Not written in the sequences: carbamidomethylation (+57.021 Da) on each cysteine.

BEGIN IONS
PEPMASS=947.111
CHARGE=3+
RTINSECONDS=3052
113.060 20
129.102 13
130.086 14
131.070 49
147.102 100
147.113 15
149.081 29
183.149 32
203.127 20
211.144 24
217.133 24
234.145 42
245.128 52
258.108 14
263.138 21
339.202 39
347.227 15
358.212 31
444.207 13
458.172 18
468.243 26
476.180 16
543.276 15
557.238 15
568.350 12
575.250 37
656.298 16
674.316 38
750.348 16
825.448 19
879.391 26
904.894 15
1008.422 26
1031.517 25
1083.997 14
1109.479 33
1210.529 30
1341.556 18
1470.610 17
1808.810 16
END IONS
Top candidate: MGATDVVPFLPIQEMTTEECNEISK
Conf.: 99%
Lower-ranked matches: none found
Modified residues: only the fixed ones; Molecular formula: C121H195N29O43S3; Theoretical neutral mass: 2838.3126 Da; Explained intensity: 72%; Backbone bonds with an ion: 14 of 24; Stretches of unproven order: M1-D5, P8-L10, P11-Q13, C20-E22
Ion assignments:
147.11	y1 +K
234.15	y2 +S
347.23	y3 +I
750.35	y6 +CNE
879.39	y7 +E
1008.42	y8 +E
1109.48	y9 +T
1210.53	y10 +T
1341.56	y11 +M
1470.61	y12 +E
1808.81	y15 +PIQ
904.89	y15(2+)
476.18	b5
575.25	b6 +V
674.32	b7 +V
1031.52	b10 +PFL
129.10	y1-18
130.09	y1-17
458.17	b5-18
557.24	b6-18
656.30	b7-18
183.15	int(LP-28)
211.14	int(LP)
217.13	int(PF-28)
245.13	int(PF)
258.11	int(QE)
339.20	int(PIQ)
358.21	int(PFL)
444.21	int(NEIS)
468.24	int(PIQE)
568.35	int(PFLPI)

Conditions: Digestion of the proteins employed trypsin. Setup: Q Exactive HF, HCD.